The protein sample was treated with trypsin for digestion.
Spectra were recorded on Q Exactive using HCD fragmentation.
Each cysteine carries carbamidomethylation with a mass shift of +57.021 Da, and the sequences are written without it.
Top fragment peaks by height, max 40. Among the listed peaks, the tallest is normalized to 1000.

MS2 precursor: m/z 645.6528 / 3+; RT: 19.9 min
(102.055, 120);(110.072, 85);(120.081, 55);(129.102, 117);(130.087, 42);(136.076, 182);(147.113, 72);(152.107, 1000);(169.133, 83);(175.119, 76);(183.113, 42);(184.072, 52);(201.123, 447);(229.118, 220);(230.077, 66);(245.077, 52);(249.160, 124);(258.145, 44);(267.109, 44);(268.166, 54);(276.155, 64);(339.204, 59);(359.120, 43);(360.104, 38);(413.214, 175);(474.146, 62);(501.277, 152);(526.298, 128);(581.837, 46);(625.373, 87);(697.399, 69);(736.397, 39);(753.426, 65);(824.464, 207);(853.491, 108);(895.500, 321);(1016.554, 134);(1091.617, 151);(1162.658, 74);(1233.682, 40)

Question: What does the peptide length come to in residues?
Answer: 17 residues.

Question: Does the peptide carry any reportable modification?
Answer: Yes, list crotonylation on K9.

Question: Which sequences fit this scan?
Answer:
  VENDEDAAK[+68.0262]AAQVLHEK (0.99)

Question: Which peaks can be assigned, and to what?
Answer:
201.123  a2
895.500  y8
229.118  b2
824.464  y7
413.214  y3
1091.617  y9
526.298  y4
102.055  immonium E
129.102  y1-H2O
625.373  y5
110.072  immonium H
1162.658  y10
147.113  y1
230.077  int ND
753.426  y6
276.155  y2
474.146  int NDED
339.204  int AAK[+68.0262]
268.166  int AK[+68.0262]
245.077  int DE
581.837  y10++
258.145  y2-H2O
267.109  int HE
359.120  int END
130.087  y1-NH3
736.397  y6-NH3
360.104  int DED